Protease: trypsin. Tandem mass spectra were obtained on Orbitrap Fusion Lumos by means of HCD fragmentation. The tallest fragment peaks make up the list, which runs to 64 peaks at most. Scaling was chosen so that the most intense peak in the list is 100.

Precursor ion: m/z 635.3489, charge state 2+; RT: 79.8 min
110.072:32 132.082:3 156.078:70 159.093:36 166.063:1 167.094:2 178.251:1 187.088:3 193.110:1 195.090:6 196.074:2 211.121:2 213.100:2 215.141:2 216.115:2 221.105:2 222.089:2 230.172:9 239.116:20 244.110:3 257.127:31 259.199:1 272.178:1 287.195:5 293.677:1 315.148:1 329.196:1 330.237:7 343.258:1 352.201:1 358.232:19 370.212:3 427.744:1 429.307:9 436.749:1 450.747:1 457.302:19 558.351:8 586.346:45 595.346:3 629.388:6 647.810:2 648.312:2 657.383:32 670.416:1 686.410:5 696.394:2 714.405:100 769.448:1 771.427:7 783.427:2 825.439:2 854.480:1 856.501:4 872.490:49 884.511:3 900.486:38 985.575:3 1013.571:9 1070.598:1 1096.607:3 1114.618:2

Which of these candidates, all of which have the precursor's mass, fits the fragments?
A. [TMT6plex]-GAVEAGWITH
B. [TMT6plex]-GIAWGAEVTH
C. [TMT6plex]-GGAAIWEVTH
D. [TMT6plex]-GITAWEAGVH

Select A ([TMT6plex]-GAVEAGWITH). Totals of matched b and y ions: 12 for A, 7 for B, 5 for C and 3 for D.

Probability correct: 99%
Fragment ions:
| m/z | ion |
|---|---|
| 714.405 | b_6 |
| 156.078 | y_1 |
| 872.490 | a_7 |
| 586.346 | b_4 |
| 900.486 | b_7 |
| 159.093 | imm(W) |
| 110.072 | imm(H) |
| 657.383 | b_5 |
| 257.127 | y_2 |
| 239.116 | y_2-18 |
| 457.302 | b_3 |
| 358.232 | b_2 |
| 230.172 | whole tag |
| 429.307 | a_3 |
| 1013.571 | b_8 |
| 558.351 | a_4 |
| 330.237 | a_2 |
| 629.388 | a_5 |
| 287.195 | b_1 |
| 686.410 | a_6 |
| 244.110 | int GW |
| 985.575 | a_8 |
| 370.212 | y_3 |
| 1096.607 | b_9-18 |
| 696.394 | b_6-18 |
| 216.115 | int GW-28 |
| 1114.618 | b_9 |
| 215.141 | int IT |
| 259.199 | a_1 |
| 352.201 | y_3-18 |
| 315.148 | int AGW |